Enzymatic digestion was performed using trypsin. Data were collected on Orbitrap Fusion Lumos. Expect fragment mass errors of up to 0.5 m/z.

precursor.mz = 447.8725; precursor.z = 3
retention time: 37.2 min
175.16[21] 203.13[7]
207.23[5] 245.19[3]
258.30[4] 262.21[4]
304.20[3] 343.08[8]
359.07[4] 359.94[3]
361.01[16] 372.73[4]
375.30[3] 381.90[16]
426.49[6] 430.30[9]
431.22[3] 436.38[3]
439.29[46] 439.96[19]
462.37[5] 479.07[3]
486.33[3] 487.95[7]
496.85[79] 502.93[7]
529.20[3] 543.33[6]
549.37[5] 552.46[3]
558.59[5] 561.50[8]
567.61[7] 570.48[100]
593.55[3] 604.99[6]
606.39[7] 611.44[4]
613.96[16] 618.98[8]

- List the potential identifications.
  DSFDDRGSSLSR (0.99)

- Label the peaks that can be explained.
  * 175.16 = y1
* 203.13 = b2
* 245.19 = y2-NH3
* 262.21 = y2
* 375.30 = y3
* 381.90 = y7++
* 430.30 = y8-H2O++
* 439.29 = y8++
* 462.37 = y4
* 496.85 = y9++
* 549.37 = y5
* 561.50 = y10-H2O++
* 570.48 = y10++
* 606.39 = y6
* 613.96 = y11++

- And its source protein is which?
  Matrin-3 isoform X1 (MATR3, A0A6J0T8A5), residues 188 to 199.

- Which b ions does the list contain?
  b2.

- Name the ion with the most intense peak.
  m/z 570.48 represents y10++, namely the last 10 residues (FDDRGSSLSR), charge 2+.